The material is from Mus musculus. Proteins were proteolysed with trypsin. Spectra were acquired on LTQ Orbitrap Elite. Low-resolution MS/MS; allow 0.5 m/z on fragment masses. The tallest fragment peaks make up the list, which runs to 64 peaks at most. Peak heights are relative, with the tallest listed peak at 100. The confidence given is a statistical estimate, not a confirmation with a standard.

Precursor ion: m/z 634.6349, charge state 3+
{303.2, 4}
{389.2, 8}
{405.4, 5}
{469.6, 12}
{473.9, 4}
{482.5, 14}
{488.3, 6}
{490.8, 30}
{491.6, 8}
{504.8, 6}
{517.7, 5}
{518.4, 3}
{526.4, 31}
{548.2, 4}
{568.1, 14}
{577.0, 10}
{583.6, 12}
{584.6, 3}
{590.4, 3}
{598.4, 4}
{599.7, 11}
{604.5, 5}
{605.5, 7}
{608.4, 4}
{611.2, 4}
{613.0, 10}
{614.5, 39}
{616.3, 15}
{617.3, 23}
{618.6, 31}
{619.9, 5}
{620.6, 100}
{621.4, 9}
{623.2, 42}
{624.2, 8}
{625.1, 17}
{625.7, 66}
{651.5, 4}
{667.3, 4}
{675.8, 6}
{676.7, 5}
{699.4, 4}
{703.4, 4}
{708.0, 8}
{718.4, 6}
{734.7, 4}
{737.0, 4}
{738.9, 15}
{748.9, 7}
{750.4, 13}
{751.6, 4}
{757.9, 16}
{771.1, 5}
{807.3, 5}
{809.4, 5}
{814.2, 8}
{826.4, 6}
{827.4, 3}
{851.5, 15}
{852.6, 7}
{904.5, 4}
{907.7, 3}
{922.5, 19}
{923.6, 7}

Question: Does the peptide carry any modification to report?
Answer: Yes, it is modified: carbamylation on K8.

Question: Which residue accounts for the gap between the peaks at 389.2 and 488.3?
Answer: The gap comes to 99.1. The residue that fits is valine (V), residue mass 99.1.

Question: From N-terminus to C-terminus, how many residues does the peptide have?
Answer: Residue count: 16.

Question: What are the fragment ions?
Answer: y3 at 389.2; y4 at 488.3; b8++ at 490.8; b5 at 518.4; b9++ at 526.4; b10++ at 577.0; y5-H2O at 617.3; b11-H2O++ or b11-NH3++ at 625.7; y6 or y12++ at 750.4; b7 at 809.4; y7 at 851.5; y7 isotope at 852.6; y8 at 922.5; y8 isotope at 923.6

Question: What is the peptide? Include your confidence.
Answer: HAHGDQYK(carb)ATDFVVDR (85%)